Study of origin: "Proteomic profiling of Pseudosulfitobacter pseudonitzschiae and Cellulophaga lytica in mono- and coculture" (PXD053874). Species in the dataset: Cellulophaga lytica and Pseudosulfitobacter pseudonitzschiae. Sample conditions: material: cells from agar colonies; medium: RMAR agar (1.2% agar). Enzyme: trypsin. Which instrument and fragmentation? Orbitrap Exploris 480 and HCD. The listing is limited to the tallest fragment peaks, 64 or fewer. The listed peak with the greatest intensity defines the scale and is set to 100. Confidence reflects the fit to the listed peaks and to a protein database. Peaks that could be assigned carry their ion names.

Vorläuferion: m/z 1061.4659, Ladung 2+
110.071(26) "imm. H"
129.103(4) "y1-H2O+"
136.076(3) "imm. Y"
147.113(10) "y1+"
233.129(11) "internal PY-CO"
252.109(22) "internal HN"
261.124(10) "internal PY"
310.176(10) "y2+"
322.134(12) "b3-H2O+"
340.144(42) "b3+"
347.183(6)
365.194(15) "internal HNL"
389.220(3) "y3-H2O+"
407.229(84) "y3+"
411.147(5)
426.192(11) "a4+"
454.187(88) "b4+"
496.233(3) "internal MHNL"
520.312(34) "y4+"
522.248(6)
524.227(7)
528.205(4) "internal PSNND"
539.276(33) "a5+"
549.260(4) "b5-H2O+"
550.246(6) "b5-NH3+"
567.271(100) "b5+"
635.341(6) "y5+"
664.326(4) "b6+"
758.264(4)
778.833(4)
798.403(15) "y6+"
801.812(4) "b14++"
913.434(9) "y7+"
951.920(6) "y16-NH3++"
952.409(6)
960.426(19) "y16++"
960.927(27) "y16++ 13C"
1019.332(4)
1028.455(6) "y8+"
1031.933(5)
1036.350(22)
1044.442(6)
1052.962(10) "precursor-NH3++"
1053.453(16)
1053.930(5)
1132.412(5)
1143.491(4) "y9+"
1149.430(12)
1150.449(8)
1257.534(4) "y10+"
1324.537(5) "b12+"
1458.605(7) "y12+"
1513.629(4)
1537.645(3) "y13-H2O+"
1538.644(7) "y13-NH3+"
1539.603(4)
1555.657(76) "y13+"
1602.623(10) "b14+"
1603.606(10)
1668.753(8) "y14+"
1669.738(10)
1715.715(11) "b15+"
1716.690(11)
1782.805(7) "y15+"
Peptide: AMHNLPSNNDDDYDLPYK (prob. 99%)
Modified residues: none | Calculated monoisotopic mass: 2120.9109 Da | Precursor error: +3.0 ppm | Bond coverage: 15 of 17 | From protein: Amidohydrolase 3 (Celly_0273, F0RH70) | Species: Cellulophaga lytica | Stretches of unproven order: A1-M2, S7-N8